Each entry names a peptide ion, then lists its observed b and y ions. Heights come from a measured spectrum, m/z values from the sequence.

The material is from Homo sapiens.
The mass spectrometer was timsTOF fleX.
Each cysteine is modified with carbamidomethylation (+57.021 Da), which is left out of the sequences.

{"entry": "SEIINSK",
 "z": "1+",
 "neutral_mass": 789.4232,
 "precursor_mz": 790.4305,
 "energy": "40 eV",
 "peaks": {"217.082": [43, "b2"],"330.166": [55, "b3"],"348.188": [59, "y3"],"443.250": [100, "b4"],"461.272": [40, "y4"],"557.293": [27, "b5"],"574.356": [65, "y5"],"644.325": [55, "b6"]}}

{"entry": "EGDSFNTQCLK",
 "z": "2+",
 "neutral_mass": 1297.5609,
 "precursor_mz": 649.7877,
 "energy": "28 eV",
 "peaks": {"420.228": [41, "y3"],"548.286": [60, "y4"],"649.334": [100, "y5"],"650.242": [59, "b6"],"763.377": [55, "y6"],"879.348": [29, "b8"],"910.445": [51, "y7"],"997.477": [20, "y8"]}}

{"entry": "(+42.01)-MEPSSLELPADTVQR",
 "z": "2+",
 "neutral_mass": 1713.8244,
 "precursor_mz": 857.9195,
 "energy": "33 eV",
 "peaks": {"400.154": [66, "b3"],"402.246": [68, "y3"],"503.294": [31, "y4"],"574.218": [19, "b5"],"687.302": [44, "b6"],"786.410": [33, "y7"],"816.344": [30, "b7"],"899.495": [100, "y8"],"929.428": [9, "b8"],"1028.537": [43, "y9"]}}

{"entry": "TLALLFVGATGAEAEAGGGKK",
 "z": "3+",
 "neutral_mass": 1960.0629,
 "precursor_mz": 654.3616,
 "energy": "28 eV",
 "peaks": {"399.260": [62, "b4"],"512.344": [49, "b5"],"573.791": [34, "y13²⁺"],"602.302": [35, "y14²⁺"],"646.352": [36, "y7"],"651.836": [100, "y15²⁺"],"659.413": [32, "b6"],"717.389": [28, "y8"],"725.370": [50, "y16²⁺"],"758.481": [50, "b7"],"781.912": [52, "y17²⁺"],"838.454": [36, "y18²⁺"],"846.432": [38, "y9"],"873.973": [57, "y19²⁺"],"886.540": [33, "b9"],"974.490": [12, "y11"],"1075.538": [28, "y12"],"1203.596": [45, "y14"],"1302.665": [25, "y15"],"1449.733": [14, "y16"]}}

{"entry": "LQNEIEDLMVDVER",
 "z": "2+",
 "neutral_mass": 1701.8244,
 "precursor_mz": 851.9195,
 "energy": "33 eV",
 "peaks": {"242.150": [39, "b2"],"304.162": [41, "y2"],"356.193": [55, "b3"],"403.230": [8, "y3"],"485.235": [43, "b4"],"518.257": [66, "y4"],"598.320": [47, "b5"],"617.325": [34, "y5"],"727.362": [27, "b6"],"748.366": [36, "y6"],"842.389": [77, "b7"],"861.450": [67, "y7"],"955.473": [33, "b8"],"976.477": [55, "y8"],"1086.514": [68, "b9"],"1105.519": [100, "y9"],"1185.582": [25, "b10"],"1218.604": [24, "y10"],"1347.646": [39, "y11"],"1461.689": [25, "y12"]}}

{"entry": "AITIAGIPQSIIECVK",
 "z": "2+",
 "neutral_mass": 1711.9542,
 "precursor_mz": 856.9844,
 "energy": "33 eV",
 "peaks": {"286.176": [35, "b3"],"399.260": [35, "b4"],"406.212": [12, "y3"],"470.297": [70, "b5"],"527.319": [97, "b6"],"535.254": [20, "y4"],"640.403": [100, "b7"],"648.339": [26, "y5"],"737.456": [11, "b8"],"848.455": [18, "y7"],"865.514": [16, "b9"],"952.546": [26, "b10"],"976.513": [35, "y8"],"1065.630": [14, "b11"],"1073.566": [93, "y9"],"1178.714": [9, "b12"],"1186.650": [4, "y10"],"1243.672": [31, "y11"],"1307.757": [7, "b13"],"1314.709": [26, "y12"],"1427.793": [4, "y13"],"1467.788": [17, "b14"]}}

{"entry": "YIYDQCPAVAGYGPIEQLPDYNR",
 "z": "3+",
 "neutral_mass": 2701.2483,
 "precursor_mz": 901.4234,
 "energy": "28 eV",
 "peaks": {"277.155": [52, "b2"],"332.656": [67, "y5²⁺"],"440.218": [18, "b3"],"452.225": [37, "y3"],"517.749": [24, "y8²⁺"],"567.252": [43, "y4"],"622.817": [65, "y10²⁺"],"651.328": [70, "y11²⁺"],"664.305": [100, "y5"],"683.304": [37, "b5"],"732.859": [57, "y12²⁺"],"761.370": [50, "y13²⁺"],"777.389": [45, "y6"],"796.889": [80, "y14²⁺"],"843.334": [49, "b6"],"846.423": [69, "y15²⁺"],"905.448": [42, "y7"],"930.468": [9, "y17²⁺"],"1010.483": [44, "y18²⁺"],"1011.424": [8, "b8"],"1034.490": [33, "y8"],"1110.492": [37, "b9"],"1181.530": [35, "b10"],"1213.558": [16, "y21²⁺"],"1238.551": [16, "b11"],"1244.627": [19, "y10"],"1301.648": [43, "y11"],"1401.614": [36, "b12"],"1458.636": [51, "b13"]}}

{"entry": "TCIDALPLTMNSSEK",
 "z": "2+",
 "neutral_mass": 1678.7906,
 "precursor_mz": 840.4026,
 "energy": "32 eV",
 "peaks": {"276.155": [57, "y2"],"375.170": [72, "b3"],"561.234": [100, "b5"],"564.262": [78, "y5"],"674.318": [96, "b6"],"985.502": [49, "b9"],"1006.487": [69, "y9"],"1190.609": [30, "y11"]}}

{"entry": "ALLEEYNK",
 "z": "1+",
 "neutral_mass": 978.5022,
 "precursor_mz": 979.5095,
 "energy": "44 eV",
 "peaks": {"424.219": [100, "y3"],"553.262": [50, "y4"],"682.304": [48, "y5"],"719.361": [10, "b6"],"795.388": [55, "y6"],"833.404": [65, "b7"]}}